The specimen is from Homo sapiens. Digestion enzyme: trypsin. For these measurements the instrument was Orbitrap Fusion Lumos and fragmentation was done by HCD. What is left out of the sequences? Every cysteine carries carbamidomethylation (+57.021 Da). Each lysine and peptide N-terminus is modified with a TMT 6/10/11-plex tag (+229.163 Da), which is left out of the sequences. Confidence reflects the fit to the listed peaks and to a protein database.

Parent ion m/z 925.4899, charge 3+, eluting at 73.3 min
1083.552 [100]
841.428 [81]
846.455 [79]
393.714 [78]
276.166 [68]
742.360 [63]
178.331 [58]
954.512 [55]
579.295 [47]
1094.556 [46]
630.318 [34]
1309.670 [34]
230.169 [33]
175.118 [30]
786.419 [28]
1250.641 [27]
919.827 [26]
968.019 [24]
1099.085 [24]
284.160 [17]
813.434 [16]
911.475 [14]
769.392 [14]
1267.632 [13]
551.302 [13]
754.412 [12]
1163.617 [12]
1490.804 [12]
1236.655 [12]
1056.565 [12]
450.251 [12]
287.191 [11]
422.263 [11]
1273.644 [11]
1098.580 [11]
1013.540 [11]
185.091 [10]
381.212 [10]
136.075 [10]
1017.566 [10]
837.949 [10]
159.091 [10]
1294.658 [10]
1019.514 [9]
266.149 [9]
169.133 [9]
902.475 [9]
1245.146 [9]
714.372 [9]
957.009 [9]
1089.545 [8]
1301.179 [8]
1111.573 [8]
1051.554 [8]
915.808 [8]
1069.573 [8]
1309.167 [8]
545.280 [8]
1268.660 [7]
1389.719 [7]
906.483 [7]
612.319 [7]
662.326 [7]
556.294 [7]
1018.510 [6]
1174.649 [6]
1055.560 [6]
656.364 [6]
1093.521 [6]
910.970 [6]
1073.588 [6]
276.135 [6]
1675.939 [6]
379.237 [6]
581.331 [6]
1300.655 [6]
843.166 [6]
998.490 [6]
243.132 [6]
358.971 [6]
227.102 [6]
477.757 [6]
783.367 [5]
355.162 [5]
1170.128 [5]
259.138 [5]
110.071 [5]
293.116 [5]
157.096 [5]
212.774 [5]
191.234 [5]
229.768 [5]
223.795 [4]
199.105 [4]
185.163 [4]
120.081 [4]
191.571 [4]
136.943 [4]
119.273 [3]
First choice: GYEYVLEPSPVSLPLDRPQETR, high, 99%
Modified residues: only the fixed ones | Precursor error: -0.4 ppm | Matched intensity: 66% | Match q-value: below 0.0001
Explained peaks:
b7 1083.552
b5 841.428
y15(2+) 846.455
y6(2+) 393.714
y2 276.166
b4 742.360
b6 954.512
b3 579.295
y9-17 1094.556
y5 630.318
tag ion 230.169
y1 175.118
y6 786.419
y19(2+) isotope 1099.085
internal SPV 284.160
a5 813.434
y6-17 769.392
b9 1267.632
a3 551.302
y13(2+) 754.412
y13-17 1490.804
b2 450.251
b1 287.191
a2 422.263
y19(2+) 1098.580
internal PS 185.091
internal PSPV 381.212
Y immonium 136.075
y15-17(2+) 837.949
y11-17 1294.658
internal SPV-18 266.149
y9 1111.573
y9(2+) 556.294
a7 1055.560
y16(2+) 910.970
internal PSPVSL 581.331
b21(2+) 1300.655
internal LE 243.132
internal EP 227.102
internal PQE 355.162
y2-17 259.138
internal PS-28 157.096
internal EP-28 199.105